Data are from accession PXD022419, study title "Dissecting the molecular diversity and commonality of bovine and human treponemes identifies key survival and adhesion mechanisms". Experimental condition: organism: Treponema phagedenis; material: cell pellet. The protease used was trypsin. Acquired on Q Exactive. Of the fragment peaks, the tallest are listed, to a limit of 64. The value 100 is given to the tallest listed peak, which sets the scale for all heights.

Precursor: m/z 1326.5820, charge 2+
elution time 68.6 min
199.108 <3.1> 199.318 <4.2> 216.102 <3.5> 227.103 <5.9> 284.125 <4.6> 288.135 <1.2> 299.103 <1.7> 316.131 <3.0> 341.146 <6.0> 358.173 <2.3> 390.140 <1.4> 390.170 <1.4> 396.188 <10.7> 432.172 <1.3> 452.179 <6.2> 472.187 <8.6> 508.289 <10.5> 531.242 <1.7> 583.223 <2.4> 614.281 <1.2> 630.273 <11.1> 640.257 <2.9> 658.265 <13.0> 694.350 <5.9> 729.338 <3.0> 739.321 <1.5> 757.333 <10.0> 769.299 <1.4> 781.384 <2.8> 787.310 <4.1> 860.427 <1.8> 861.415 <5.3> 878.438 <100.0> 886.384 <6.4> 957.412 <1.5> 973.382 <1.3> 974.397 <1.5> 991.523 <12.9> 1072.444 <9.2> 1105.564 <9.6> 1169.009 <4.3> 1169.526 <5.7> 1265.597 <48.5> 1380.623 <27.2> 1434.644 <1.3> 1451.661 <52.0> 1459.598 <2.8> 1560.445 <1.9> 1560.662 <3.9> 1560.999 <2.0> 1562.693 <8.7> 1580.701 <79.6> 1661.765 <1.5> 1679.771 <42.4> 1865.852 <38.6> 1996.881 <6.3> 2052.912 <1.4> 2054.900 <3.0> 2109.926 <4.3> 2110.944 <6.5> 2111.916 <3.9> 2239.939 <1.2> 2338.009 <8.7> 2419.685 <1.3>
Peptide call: WEPEGGMWVEADC(+57.02)NLPSGESFVR, probability 99%
Elemental formula: C116H166N30O38S2
Theoretical neutral mass: 2651.1421 Da
Mass error: +2.8 ppm
Matched intensity: 81%
Cleavages seen: 15 of 22
Residues whose order the peaks leave open: W1-E2, P3-E4, G18-E19, S20-R23
Peaks accounted for: internal EP-CO at 199.108, internal EP at 227.103, internal PEG at 284.125, a2 at 288.135, b2 at 316.131, internal PEGG at 341.146, internal GGMW at 432.172, internal PEGGM at 472.187, y4 at 508.289, internal PEGGMW at 658.265, y6 at 694.350, b7-H2O at 769.299, y7 at 781.384, b7 at 787.310, y8-H2O at 860.427, y8-NH3 at 861.415, y8 at 878.438, b8 at 973.382, y9 at 991.523, y10 at 1105.564, y21++ at 1169.009, y11 at 1265.597, y12 at 1380.623, y13-NH3 at 1434.644, y13 at 1451.661, y14-H2O at 1562.693, y14 at 1580.701, y15-H2O at 1661.765, y15 at 1679.771, y16 at 1865.852, y17 at 1996.881, y19 at 2110.944